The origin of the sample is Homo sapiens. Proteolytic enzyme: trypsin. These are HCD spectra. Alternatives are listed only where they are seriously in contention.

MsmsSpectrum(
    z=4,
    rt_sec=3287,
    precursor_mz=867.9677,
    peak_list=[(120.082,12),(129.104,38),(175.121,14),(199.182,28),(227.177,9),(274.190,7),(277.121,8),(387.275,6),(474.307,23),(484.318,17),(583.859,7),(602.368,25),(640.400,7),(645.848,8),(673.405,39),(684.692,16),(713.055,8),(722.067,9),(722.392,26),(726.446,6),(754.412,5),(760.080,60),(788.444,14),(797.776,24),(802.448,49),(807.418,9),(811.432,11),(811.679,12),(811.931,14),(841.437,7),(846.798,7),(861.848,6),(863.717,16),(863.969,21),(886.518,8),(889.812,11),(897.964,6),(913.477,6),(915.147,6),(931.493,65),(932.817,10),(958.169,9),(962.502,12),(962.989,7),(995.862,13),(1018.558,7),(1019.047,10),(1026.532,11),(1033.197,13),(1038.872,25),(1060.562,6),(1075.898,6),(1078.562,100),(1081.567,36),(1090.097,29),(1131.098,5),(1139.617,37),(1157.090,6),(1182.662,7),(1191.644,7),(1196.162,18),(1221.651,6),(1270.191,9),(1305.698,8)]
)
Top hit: LLKELEQNANHPHRIEIQNIFEEAQSLVR
Estimated confidence: confident, 99%
Alternative assignments: nothing close
Elemental formula: C152H246N46O47
Theoretical neutral mass: 3467.8273 Da
Precursor mass error: +4.1 ppm
Share of listed intensity explained: 76%
Bonds covered: 18 of 28
Species: Homo sapiens
Measured neutral mass: 3467.842 Da
Annotated peaks:
175.121 y1
274.190 y2
387.275 y3
474.307 y4
602.368 y5
673.405 y6
802.448 y7
931.493 y8
1078.562 y9
1191.644 y10
1305.698 y11
1090.097 y18++
915.147 y23+++
958.169 y24+++
995.862 y25+++
1038.872 y26+++
1081.567 y27+++
811.432 y27++++
227.177 b2
484.318 b4
726.446 b6
645.848 b11++
1018.558 b17++
722.067 b18+++
1139.617 b19++
760.080 b19+++
1196.162 b20++
797.776 b20+++
846.798 b21+++
889.812 b22+++
913.477 y8-H2O
1060.562 y9-H2O
1131.098 b19-NH3++
199.182 a2
863.717 prec-NH3++++
277.121 internal FE
120.082 F immonium
811.679 y27++++ 13C
811.931 y27++++ 13C2
863.969 prec-NH3++++ 13C